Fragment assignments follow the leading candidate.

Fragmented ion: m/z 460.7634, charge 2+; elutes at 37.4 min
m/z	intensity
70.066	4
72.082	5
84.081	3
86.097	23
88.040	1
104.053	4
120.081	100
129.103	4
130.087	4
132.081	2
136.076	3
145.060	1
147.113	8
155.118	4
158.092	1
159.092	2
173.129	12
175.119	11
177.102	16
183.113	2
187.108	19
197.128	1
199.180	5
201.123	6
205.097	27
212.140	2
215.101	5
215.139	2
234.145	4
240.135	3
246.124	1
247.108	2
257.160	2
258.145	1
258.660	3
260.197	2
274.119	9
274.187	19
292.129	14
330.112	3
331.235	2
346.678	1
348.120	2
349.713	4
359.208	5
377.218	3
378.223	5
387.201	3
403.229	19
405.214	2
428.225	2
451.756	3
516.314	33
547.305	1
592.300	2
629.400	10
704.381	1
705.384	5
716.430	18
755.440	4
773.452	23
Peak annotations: 175.119 = y1 +R, 274.187 = y2 +V, 403.229 = y3 +E, 516.314 = y4 +I, 258.660 = y4 2+, 629.400 = y5 +L, 716.430 = y6 +S, 773.452 = y7 +G, 205.097 = b2 +FG, 292.129 = b3 +S, 405.214 = b4 +L, 158.092 = y1-NH3, 257.160 = y2-NH3, 349.713 = y6-H2O 2+, 755.440 = y7-H2O, 378.223 = y7-H2O 2+, 274.119 = b3-H2O, 387.201 = b4-H2O, 177.102 = a2, 377.218 = a4, 451.756 = precursor-H2O 2+, 145.060 = int. GS, 173.129 = int. SL-CO, 183.113 = int. SL-H2O, 201.123 = int. SL, 240.135 = int. GSL-H2O, 258.145 = int. GSL, 72.082 = imm V, 86.097 = imm L/I, 120.081 = imm F
Peptide: FGSLIEVR
Reliability: 0.99
Chemical formula: C42H69N11O12 | Share of listed intensity explained: 78% | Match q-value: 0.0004 | Protein: Glycoside hydrolase family 31 (PSYICH_LOCUS4516, A0A9P0CPN3) | Position in protein: 422-429 | Order not fixed by the main ion series: none

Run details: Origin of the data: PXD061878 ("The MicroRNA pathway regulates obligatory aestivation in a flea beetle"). The specimen is from Psylliodes chrysocephalus. Recorded for this sample: material: whole body, adult females (pool of 4). Enzyme used for proteolysis: trypsin. Mass spectrometer Q Exactive, fragmentation HCD.